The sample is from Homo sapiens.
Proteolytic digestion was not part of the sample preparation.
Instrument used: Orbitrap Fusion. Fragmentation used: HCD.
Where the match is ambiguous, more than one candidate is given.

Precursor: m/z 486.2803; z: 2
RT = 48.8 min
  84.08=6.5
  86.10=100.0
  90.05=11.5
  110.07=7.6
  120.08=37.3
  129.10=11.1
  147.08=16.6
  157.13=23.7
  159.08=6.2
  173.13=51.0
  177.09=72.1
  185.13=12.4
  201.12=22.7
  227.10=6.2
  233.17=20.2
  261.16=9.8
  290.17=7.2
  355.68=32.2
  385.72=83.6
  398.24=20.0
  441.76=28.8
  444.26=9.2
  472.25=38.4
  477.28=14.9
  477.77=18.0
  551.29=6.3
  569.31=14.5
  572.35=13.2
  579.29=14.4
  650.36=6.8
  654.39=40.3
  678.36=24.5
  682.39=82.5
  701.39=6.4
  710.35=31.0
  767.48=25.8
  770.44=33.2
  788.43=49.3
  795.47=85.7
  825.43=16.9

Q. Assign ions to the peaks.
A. 90.05 = y1 | 177.09 = y2 | 290.17 = y3 | 472.25 = b4 | 569.31 = b5 | 682.39 = b6 | 795.47 = b7 | 398.24 = b7^2+ | 441.76 = b8^2+ | 159.08 = y2-H2O | 551.29 = b5-H2O | 444.26 = a4 | 654.39 = a6 | 767.48 = a7 | 477.28 = precursor-H2O^2+ | 173.13 = internal LS-CO | 201.12 = internal LS | 227.10 = internal EP | 86.10 = imm(L/I) | 477.77 = precursor-H2O^2+ isotope

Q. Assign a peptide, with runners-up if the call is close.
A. RVSEPLLSA
Chance of being right: 99%

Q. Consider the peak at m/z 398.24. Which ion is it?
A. That's b7^2+ at m/z 398.24, in other words the first 7 residues (RVSEPLL), charge 2+.

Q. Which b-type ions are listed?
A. b4, b5, b6, b7 and b8.